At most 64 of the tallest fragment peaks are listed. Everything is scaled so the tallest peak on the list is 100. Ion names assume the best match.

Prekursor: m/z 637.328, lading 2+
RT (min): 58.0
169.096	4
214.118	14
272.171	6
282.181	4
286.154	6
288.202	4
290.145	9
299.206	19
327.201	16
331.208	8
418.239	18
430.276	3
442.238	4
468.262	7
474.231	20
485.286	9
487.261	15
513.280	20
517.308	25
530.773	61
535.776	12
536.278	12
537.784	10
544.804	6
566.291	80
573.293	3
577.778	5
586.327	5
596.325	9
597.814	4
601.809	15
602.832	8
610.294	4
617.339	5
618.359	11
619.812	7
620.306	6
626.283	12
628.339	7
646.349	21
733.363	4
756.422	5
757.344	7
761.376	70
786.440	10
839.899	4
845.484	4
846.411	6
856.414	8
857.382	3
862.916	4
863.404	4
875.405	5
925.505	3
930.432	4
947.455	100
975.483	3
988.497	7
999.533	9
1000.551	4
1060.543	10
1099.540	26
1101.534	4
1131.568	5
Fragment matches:
m/z 947.46: y7+
m/z 566.29: y9++
m/z 761.38: y6+
m/z 530.77: y8++
m/z 1099.54: b10+
m/z 517.31: y4+
m/z 646.35: y5+
m/z 513.28: b5+
m/z 474.23: y7++
m/z 299.21: a4+
m/z 418.24: y3+
m/z 327.20: b4+
m/z 601.81: y10++
m/z 214.12: b3+
m/z 1060.54: y8+
m/z 290.15: y2+
m/z 485.29: a5+
m/z 856.41: b8+
m/z 628.34: y5-H2O+
m/z 757.34: b7+
m/z 1131.57: y9+
m/z 930.43: y7-NH3+
m/z 610.29: b6-H2O+
Ranked matches:
- AAALWDEVKDR [near certain, 99%]
Modified residues: none
Molecular formula: C56H88N16O18
Calculated monoisotopic mass: 1272.6463 Da
Explained intensity: 69%
Cleavages seen: 10 of 10
Precursor neutral mass: 1272.641 Da
Order not fixed by the main ion series: none

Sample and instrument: The proteins were cleaved with trypsin. MS2 spectra: CID, acquired on LTQ Orbitrap Velos.